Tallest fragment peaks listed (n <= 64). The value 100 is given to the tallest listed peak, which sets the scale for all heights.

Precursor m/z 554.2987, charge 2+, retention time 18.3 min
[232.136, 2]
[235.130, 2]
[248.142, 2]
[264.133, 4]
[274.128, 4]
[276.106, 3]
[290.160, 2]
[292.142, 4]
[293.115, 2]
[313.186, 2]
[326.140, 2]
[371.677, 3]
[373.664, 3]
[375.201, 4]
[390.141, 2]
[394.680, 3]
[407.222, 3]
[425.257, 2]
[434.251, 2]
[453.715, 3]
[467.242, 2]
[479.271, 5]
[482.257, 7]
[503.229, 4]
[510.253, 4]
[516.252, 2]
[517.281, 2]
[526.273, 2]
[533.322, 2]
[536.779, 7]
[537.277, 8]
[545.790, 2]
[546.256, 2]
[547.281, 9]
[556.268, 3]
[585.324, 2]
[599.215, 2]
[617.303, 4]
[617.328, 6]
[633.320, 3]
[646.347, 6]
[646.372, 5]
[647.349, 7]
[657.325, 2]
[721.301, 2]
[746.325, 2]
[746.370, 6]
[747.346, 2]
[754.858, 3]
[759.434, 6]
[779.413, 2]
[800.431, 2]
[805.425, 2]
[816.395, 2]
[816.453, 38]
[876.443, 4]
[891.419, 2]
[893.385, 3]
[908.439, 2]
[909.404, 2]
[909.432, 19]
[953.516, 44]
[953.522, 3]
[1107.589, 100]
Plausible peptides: {"GPHGLVSVEGR": "near certain, 99%"}
Modified residues: none; Backbone bonds with an ion: 7 of 10; Source protein: Sensor protein DivL (divL, Q9RQQ9); Location: 127-137; Observed mass: 1106.583 Da; Residues the ladder does not order: G1-P2, S7-E9
Fragment ions:
[232.136, 2] none
[235.130, 2] none
[248.142, 2] none
[264.133, 4] none
[274.128, 4] b3-H2O
[276.106, 3] none
[290.160, 2] none
[292.142, 4] b3
[293.115, 2] none
[313.186, 2] none
[326.140, 2] none
[371.677, 3] none
[373.664, 3] none
[375.201, 4] none
[390.141, 2] none
[394.680, 3] none
[407.222, 3] none
[425.257, 2] none
[434.251, 2] none
[453.715, 3] none
[467.242, 2] b10^2
[479.271, 5] none
[482.257, 7] none
[503.229, 4] none
[510.253, 4] none
[516.252, 2] none
[517.281, 2] y10-NH3^2
[526.273, 2] none
[533.322, 2] none
[536.779, 7] none
[537.277, 8] none
[545.790, 2] p-NH3^2
[546.256, 2] none
[547.281, 9] y5
[556.268, 3] none
[585.324, 2] none
[599.215, 2] none
[617.303, 4] none
[617.328, 6] none
[633.320, 3] none
[646.347, 6] y6
[646.372, 5] none
[647.349, 7] none
[657.325, 2] none
[721.301, 2] none
[746.325, 2] none
[746.370, 6] none
[747.346, 2] none
[754.858, 3] none
[759.434, 6] y7
[779.413, 2] none
[800.431, 2] none
[805.425, 2] none
[816.395, 2] none
[816.453, 38] y8
[876.443, 4] b9
[891.419, 2] none
[893.385, 3] none
[908.439, 2] none
[909.404, 2] none
[909.432, 19] none
[953.516, 44] y9
[953.522, 3] none
[1107.589, 100] p

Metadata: The sample originates from Caulobacter vibrioides NA1000. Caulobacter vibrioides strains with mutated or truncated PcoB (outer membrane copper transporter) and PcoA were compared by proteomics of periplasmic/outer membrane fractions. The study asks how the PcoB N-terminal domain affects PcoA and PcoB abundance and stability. Conditions of this sample: strain: NA1000; medium: PYE. The digesting enzyme was trypsin. Source instrument: timsTOF Pro.